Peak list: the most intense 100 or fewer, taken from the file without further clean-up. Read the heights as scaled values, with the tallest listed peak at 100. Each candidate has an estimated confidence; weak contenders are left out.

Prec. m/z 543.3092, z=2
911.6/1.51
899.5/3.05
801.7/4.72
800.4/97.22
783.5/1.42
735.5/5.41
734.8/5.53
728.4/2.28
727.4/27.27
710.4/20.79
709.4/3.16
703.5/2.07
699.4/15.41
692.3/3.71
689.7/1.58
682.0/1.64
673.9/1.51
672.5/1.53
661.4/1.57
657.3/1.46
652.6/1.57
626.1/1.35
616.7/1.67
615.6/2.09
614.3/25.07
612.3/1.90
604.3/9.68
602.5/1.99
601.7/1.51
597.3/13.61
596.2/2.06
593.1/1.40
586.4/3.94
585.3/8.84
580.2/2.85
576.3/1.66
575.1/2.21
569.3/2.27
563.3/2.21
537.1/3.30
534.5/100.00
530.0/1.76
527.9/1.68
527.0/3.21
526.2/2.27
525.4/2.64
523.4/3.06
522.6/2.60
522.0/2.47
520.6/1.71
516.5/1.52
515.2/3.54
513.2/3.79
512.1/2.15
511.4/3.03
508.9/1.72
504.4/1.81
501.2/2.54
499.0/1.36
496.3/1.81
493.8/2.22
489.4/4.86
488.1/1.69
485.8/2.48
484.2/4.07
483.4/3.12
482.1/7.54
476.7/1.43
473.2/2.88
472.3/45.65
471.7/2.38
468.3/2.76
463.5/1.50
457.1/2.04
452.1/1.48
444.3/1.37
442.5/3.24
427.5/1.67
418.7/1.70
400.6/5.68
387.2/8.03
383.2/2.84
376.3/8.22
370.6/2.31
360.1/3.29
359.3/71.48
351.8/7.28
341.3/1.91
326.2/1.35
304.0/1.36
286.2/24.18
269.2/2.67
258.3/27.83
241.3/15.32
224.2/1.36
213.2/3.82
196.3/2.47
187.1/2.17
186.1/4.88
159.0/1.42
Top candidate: WVTNLLPSR
Confidence: secure, 99%
Modified residues: none | Theoretical neutral mass: 1084.6029 Da | Precursor error: +0.8 ppm | Explained intensity: 69% | Backbone bonds with an ion: 6 of 8 | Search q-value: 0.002 | Organism: Paratrimastix pyriformis | Precursor neutral mass: 1084.604 Da | Order not shown by the fragments: P7-R9
Peaks accounted for: 258.3: a(2); 286.2: b(2); 359.3: y(3) or a(3); 387.2: b(3); 472.3: y(4); 473.2: y(4) isotope; 484.2: b(4)-NH3; 501.2: b(4); 534.5: precursor-H2O^2; 585.3: y(5); 596.2: b(5)-H2O; 597.3: b(5)-NH3; 614.3: b(5); 699.4: y(6); 709.4: b(6)-H2O; 710.4: b(6)-NH3; 727.4: b(6); 728.4: b(6) isotope; 800.4: y(7); 899.5: y(8)

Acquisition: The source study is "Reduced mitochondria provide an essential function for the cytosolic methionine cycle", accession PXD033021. Derived from Paratrimastix pyriformis. Sample conditions: material: cells; tmt channels: differential centrifugation subcellular fractions (LOPIT). Protease for the digest: trypsin. MS instrument: Orbitrap Fusion | fragmentation: CID. Fragment m/z values are accurate only to about 0.5.